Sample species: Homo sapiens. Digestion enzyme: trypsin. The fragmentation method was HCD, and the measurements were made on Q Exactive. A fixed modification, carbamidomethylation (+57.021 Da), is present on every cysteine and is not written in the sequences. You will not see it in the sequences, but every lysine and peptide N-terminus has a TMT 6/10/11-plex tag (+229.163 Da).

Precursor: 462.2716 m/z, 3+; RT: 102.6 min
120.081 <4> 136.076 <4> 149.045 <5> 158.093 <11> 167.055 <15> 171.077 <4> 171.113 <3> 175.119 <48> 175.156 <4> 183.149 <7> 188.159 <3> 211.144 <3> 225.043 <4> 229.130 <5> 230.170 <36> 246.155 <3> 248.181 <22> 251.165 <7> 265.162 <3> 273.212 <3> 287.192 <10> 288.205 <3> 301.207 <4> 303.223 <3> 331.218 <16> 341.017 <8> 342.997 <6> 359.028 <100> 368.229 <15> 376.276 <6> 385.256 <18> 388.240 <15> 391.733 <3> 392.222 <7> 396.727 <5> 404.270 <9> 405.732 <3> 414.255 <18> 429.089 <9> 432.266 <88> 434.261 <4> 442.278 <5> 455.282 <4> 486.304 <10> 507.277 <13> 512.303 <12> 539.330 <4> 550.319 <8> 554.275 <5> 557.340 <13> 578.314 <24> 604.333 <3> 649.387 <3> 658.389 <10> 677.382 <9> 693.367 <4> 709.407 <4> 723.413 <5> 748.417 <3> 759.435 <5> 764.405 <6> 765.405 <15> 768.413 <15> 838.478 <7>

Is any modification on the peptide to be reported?
No, nothing to report.

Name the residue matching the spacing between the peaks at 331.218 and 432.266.
Delta = 101.048; match: threonine (T) (residue mass 101.048).

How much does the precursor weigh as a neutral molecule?
1383.793 Da, i.e. (m/z − 1.00728) × 3.

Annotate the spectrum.
432.27 is b2, 175.12 is y1, 230.17 is tag ion, 414.26 is b2-18, 385.26 is y3, 331.22 is b1, 368.23 is y3-17, 557.34 is y5, 158.09 is y1-17, 486.30 is y4, 658.39 is y6, 404.27 is a2, 838.48 is y8-18, 759.44 is y7, 539.33 is y5-18, 709.41 is b5-18, 288.21 is y2, 303.22 is a1

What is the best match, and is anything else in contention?
TTPPTTATPIR - 0.99

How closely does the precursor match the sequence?
The m/z should be 462.2714 in theory, so the error is +0.4 ppm.